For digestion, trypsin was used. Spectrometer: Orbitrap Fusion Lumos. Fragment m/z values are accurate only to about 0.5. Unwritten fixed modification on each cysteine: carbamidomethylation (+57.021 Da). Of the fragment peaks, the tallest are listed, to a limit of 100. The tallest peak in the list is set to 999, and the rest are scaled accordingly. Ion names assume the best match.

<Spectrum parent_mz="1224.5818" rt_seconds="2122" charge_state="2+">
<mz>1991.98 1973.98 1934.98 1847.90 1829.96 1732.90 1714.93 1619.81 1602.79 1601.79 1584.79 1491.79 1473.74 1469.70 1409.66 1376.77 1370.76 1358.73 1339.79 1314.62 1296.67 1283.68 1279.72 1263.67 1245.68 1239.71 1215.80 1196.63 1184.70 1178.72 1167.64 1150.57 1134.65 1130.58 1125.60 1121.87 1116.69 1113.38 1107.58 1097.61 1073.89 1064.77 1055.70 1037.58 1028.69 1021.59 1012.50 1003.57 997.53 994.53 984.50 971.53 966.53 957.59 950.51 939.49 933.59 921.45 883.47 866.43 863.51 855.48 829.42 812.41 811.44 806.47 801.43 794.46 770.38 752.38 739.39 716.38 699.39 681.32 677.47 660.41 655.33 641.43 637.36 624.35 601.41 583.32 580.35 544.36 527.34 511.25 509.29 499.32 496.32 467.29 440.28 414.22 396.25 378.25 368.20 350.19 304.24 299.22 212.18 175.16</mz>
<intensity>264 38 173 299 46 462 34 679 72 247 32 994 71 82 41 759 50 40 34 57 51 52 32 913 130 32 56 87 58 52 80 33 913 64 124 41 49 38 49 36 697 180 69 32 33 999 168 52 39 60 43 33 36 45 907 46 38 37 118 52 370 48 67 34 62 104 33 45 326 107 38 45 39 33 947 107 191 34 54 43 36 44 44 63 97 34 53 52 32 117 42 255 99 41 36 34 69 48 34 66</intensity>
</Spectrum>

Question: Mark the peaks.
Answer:
175.16  y1 +R
304.24  y2 +E
467.29  y3 +Y
580.35  y4 +L
677.47  y5 +P
806.47  y6 +E
863.51  y7 +G
950.51  y8 +S
1021.59  y9 +A
1134.65  y10 +L
1263.67  y11 +E
1376.77  y12 +L
1491.79  y13 +D
1619.81  y14 +Q
1732.90  y15 +L
1847.90  y16 +D
1934.98  y17 +S
1991.98  y18 +G
1073.89  y20^2+ +PG
1130.58  y21^2+ +N
601.41  b7
716.38  b8 +D
829.42  b9 +L
957.59  b10 +Q
1314.62  b13 +DLE
660.41  y5-NH3
1003.57  y9-H2O
1116.69  y10-H2O
1245.68  y11-H2O
1358.73  y12-H2O
1473.74  y13-H2O
1601.79  y14-H2O
1714.93  y15-H2O
1829.96  y16-H2O
1973.98  y18-H2O
1064.77  y20-H2O^2+
440.28  b5-NH3
496.32  b6-H2O
583.32  b7-H2O
699.39  b8-NH3
811.44  b9-H2O
939.49  b10-H2O
1167.64  b12-H2O
1296.67  b13-H2O
1409.66  b14-H2O
801.43  a9
1215.80  precursor-H2O^2+

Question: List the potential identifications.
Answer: TSNPGGSDLQDLELASGEPLYER
Match confidence: very high
Not ruled out: none

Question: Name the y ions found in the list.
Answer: y1, y2, y3, y4, y5, y6, y7, y8, y9, y10, y11, y12, y13, y14, y15, y16, y17, y18, y20 and y21.

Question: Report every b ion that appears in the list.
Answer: b7, b8, b9, b10 and b13.

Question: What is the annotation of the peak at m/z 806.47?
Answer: You are looking at y6 at m/z 806.47, which corresponds to the last 6 residues (EPLYER), charge 1+.